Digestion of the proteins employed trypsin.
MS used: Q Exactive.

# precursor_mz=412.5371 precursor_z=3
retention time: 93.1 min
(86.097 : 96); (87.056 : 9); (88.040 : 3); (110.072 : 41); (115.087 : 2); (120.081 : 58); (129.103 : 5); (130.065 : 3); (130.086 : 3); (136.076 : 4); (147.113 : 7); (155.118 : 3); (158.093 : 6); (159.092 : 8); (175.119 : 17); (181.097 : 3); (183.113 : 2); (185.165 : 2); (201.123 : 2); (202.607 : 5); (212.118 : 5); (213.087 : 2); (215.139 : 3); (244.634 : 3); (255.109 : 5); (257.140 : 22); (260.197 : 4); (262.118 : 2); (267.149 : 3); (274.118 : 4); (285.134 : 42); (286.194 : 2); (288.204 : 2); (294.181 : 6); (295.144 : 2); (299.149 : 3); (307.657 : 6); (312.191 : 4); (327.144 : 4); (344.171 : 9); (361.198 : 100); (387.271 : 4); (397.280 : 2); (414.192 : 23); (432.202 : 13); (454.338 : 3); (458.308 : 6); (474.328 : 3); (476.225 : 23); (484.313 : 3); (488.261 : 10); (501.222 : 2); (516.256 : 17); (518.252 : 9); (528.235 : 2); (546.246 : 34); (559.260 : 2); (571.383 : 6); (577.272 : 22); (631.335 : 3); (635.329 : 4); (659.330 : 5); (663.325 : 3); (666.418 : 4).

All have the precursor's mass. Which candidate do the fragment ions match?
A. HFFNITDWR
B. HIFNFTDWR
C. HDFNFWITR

It's A: HFFNITDWR. The b and y ions that match come to 8 for A, 5 for B and 1 for C.

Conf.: high
Annotation:
- L/I immonium, 86.097
- N immonium, 87.056
- D immonium, 88.040
- H immonium, 110.072
- F immonium, 120.081
- y1-NH3, 158.093
- W immonium, 159.092
- y1, 175.119
- int(IT), 215.139
- a2, 257.140
- int(FN), 262.118
- int(FF-CO), 267.149
- b2, 285.134
- int(FF), 295.144
- y2-NH3, 344.171
- y2, 361.198
- b3-H2O, 414.192
- b3, 432.202
- y3, 476.225
- a4, 518.252
- b4-H2O, 528.235
- b4, 546.246
- y4-H2O, 559.260
- y4, 577.272
- a5, 631.335
- b5, 659.330